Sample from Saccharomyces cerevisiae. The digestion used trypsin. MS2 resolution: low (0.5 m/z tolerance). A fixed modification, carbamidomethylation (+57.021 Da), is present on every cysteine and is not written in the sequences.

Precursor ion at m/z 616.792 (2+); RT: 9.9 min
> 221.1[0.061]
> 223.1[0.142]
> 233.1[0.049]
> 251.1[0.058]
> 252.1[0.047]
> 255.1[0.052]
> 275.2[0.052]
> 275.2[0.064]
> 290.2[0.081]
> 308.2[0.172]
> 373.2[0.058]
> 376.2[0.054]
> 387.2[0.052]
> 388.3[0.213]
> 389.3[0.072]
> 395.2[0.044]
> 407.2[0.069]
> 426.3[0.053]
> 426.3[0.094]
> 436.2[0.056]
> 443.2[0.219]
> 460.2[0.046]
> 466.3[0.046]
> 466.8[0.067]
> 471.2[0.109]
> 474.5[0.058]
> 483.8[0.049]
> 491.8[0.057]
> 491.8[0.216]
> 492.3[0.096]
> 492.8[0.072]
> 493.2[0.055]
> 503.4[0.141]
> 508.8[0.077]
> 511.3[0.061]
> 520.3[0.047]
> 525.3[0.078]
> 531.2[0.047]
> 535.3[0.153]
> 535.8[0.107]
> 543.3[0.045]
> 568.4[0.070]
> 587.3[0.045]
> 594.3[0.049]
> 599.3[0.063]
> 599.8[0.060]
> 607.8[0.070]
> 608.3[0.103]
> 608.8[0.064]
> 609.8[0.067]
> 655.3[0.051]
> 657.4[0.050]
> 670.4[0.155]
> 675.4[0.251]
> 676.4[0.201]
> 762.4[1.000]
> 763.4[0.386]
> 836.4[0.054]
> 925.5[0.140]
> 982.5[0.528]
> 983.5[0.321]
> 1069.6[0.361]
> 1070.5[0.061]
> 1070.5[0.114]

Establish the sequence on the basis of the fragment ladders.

Precursor m/z 616.792 at 2+ works out to 1231.569 Da neutral mass.

y series, C-terminal residue first, counted from water plus a proton (19.018):
y2 275.2: +256.2 = perhaps K/Q + K/Q
y3 388.3: +113.1 = L/I
y4 503.4: +115.1 = D
y6 675.4: +172.0 = maybe A + T, or D + G; order not shown
y7 762.4: +87.0 = S
y8 925.5: +163.1 = Y
y9 982.5: +57.0 = G
y10 1069.6: +87.1 = S
Spacing between the final y ion and MH+: 163.0 = Y

b fragments, read from the N-terminus, starting with one proton (1.007):
b2 251.1: +250.1 = maybe H + L/I, or S + Y; order not shown
b3 308.2: +57.1 = G
b4 471.2: +163.0 = Y

What the steps support is YSGYS[gap 172.0]DL[gap 256.2]; they leave the rest open. Leu and Ile weigh the same, so both are written L.

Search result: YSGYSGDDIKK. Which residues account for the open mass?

GD weighs 172.048, for the gap of 172.0.
KK weighs 256.190, for the gap of 256.2.
Peptide mass: 1231.572 Da (calculated).

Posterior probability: 99%
Peaks accounted for:
- 762.4: y7
- 982.5: y9
- 763.4: y7 iso1
- 1069.6: y10
- 983.5: y9 iso1
- 675.4: y6
- 443.2: a4
- 491.8: y9++
- 388.3: y3
- 308.2: b3
- 535.3: y10++
- 223.1: a2
- 503.4: y4
- 925.5: y8
- 471.2: b4
- 290.2: b3-H2O
- 389.3: y3 iso1
- 607.8: precursor-H2O++
- 275.2: y2
- 1070.5: y10 iso1
- 251.1: b2
- 657.4: y6-H2O
- 233.1: b2-H2O
- 587.3: a6